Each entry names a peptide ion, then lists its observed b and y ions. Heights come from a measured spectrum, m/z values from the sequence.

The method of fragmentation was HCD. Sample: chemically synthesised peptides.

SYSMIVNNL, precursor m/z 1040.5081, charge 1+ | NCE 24
1) (246.1448 8) <y2>
2) (251.1026 2) <b2>
3) (338.1347 7) <b3>
4) (360.1878 17) <y3>
5) (459.2562 50) <y4>
6) (469.1751 45) <b4>
7) (572.3402 23) <y5>
8) (582.2592 100) <b5>
9) (681.3276 84) <b6>
10) (703.3807 13) <y6>
11) (790.4128 17) <y7>
12) (795.3705 29) <b7>
13) (909.4135 49) <b8>

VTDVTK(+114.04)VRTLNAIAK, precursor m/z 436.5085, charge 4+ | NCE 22
1) (147.1128 11) <y1>
2) (201.1234 46) <b2>
3) (218.1499 13) <y2>
4) (316.1503 18) <b3>
5) (331.2340 10) <y3>
6) (402.2711 12) <y4>
7) (409.9226 6) <y10^3>
8) (443.6051 12) <y11^3>
9) (443.7771 15) <y8^2>
10) (476.6279 12) <y12^3>
11) (493.3113 36) <y9^2>
12) (509.2947 6) <b13^3>
13) (514.9703 28) <y13^3>
14) (516.3140 6) <y5>
15) (548.6528 100) <y14^3>
16) (614.3802 27) <y10^2>
17) (664.9041 82) <y11^2>
18) (671.3779 6) <b11^2>
19) (706.8964 8) <b12^2>
20) (714.4383 34) <y12^2>
21) (771.9517 8) <y13^2>

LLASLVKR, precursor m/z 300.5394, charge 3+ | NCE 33
1) (175.1190 100) <y1>
2) (227.1754 1) <b2>
3) (258.1868 3) <y4^2>
4) (301.7029 8) <y5^2>
5) (303.2139 63) <y2>
6) (337.2214 4) <y6^2>
7) (402.2823 32) <y3>
8) (498.3286 2) <b5>
9) (515.3664 17) <y4>
10) (602.3984 34) <y5>
11) (673.4355 18) <y6>

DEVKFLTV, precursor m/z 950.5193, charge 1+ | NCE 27
1) (219.1339 4) <y2>
2) (245.0768 40) <b2>
3) (344.1452 39) <b3>
4) (472.2402 28) <b4>
5) (607.3813 35) <y5>
6) (619.3086 99) <b5>
7) (706.4498 12) <y6>
8) (732.3926 100) <b6>
9) (833.4404 33) <b7>

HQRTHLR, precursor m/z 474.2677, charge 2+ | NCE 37
1) (175.1190 100) <y1>
2) (266.1248 17) <b2>
3) (288.2030 9) <y2>
4) (330.6699 24) <b5^2>
5) (341.7090 1) <y5^2>
6) (387.2119 12) <b6^2>
7) (405.7383 15) <y6^2>
8) (422.2259 8) <b3>
9) (425.2619 10) <y3>
10) (523.2736 5) <b4>
11) (526.3096 24) <y4>
12) (660.3325 25) <b5>
13) (682.4107 2) <y5>
14) (773.4165 12) <b6>

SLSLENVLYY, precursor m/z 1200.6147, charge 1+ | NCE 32
1) (182.0812 2) <y1>
2) (201.1234 82) <b2>
3) (288.1554 64) <b3>
4) (345.1445 19) <y2>
5) (401.2395 22) <b4>
6) (458.2286 3) <y3>
7) (530.2820 39) <b5>
8) (557.2970 9) <y4>
9) (644.3250 39) <b6>
10) (743.3934 100) <b7>
11) (856.4775 11) <b8>
12) (1019.5408 4) <b9>

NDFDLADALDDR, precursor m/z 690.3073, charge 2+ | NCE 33
1) (175.1190 26) <y1>
2) (230.0771 70) <b2>
3) (290.1459 51) <y2>
4) (377.1456 27) <b3>
5) (405.1729 12) <y3>
6) (492.1725 28) <b4>
7) (518.2569 12) <y4>
8) (589.2940 59) <y5>
9) (605.2566 4) <b5>
10) (676.2937 2) <b6>
11) (704.3210 64) <y6>
12) (775.3581 100) <y7>
13) (888.4421 58) <y8>
14) (1003.4691 71) <y9>
15) (1150.5375 35) <y10>
16) (1265.5645 3) <y11>

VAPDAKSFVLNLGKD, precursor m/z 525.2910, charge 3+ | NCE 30
1) (134.0448 4) <y1>
2) (171.1128 50) <b2>
3) (262.1397 13) <y2>
4) (268.1656 2) <b3>
5) (273.6477 1) <y5^2>
6) (319.1612 35) <y3>
7) (330.1898 5) <y6^2>
8) (432.2453 23) <y4>
9) (546.2882 43) <y5>
10) (560.8217 4) <y10^2>
11) (571.8138 3) <b11^2>
12) (596.3402 23) <y11^2>
13) (628.3559 3) <b12^2>
14) (653.8537 24) <y12^2>
15) (656.8666 4) <b13^2>
16) (659.3723 36) <y6>
17) (702.3801 100) <y13^2>
18) (737.8986 13) <y14^2>
19) (758.4407 7) <y7>
20) (816.4250 5) <b8>
21) (905.5091 7) <y8>
22) (915.4935 2) <b9>
23) (992.5411 18) <y9>
24) (1120.6361 4) <y10>
25) (1142.6205 4) <b11>
26) (1191.6732 4) <y11>

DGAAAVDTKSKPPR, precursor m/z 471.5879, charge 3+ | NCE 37
1) (173.0557 100) <b2>
2) (175.1190 16) <y1>
3) (244.0928 53) <b3>
4) (272.1717 8) <y2>
5) (315.1299 8) <b4>
6) (356.7269 11) <y6^2>
7) (369.2245 72) <y3>
8) (386.1670 2) <b5>
9) (407.2507 41) <y7^2>
10) (464.7642 36) <y8^2>
11) (497.3195 20) <y4>
12) (514.2984 36) <y9^2>
13) (549.8170 41) <y10^2>
14) (584.3515 88) <y5>
15) (585.3355 53) <y11^2>
16) (620.8541 4) <y12^2>
17) (712.4464 23) <y6>
18) (813.4941 22) <y7>
19) (928.5211 35) <y8>
20) (1027.5895 6) <y9>
21) (1098.6266 2) <y10>

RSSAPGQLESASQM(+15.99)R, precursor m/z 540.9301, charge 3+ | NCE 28
1) (175.1190 3) <y1>
2) (244.1404 1) <b2>
3) (250.1348 5) <b5^2>
4) (269.1261 3) <y4^2>
5) (278.6455 5) <b6^2>
6) (304.6447 3) <y5^2>
7) (322.1544 5) <y2>
8) (342.6748 23) <b7^2>
9) (348.1607 4) <y6^2>
10) (399.2169 25) <b8^2>
11) (402.2096 47) <b4>
12) (412.6820 2) <y7^2>
13) (450.2129 7) <y3>
14) (463.7382 8) <b9^2>
15) (469.2240 4) <y8^2>
16) (499.2623 1) <b5>
17) (507.2542 5) <b10^2>
18) (537.2449 33) <y4>
19) (556.2838 16) <b6>
20) (608.2820 21) <y5>
21) (610.2904 3) <y11^2>
22) (684.3423 100) <b7>
23) (695.3141 63) <y6>
24) (797.4265 22) <b8>
25) (824.3567 39) <y7>
26) (926.4690 8) <b9>
27) (937.4407 12) <y8>

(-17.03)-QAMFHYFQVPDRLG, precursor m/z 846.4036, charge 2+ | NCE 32
1) (314.1169 17) <b3>
2) (345.2245 39) <y3>
3) (460.2514 4) <y4>
4) (557.3042 96) <y5>
5) (598.2442 87) <b5>
6) (616.3146 35) <y10^2>
7) (656.3726 30) <y6>
8) (689.8488 7) <y11^2>
9) (752.3455 8) <b12^2>
10) (761.3076 34) <b6>
11) (784.4312 33) <y7>
12) (908.3760 14) <b7>
13) (931.4996 100) <y8>
14) (1036.4346 20) <b8>
15) (1094.5629 96) <y9>
16) (1135.5029 17) <b9>
17) (1231.6218 22) <y10>
18) (1378.6902 3) <y11>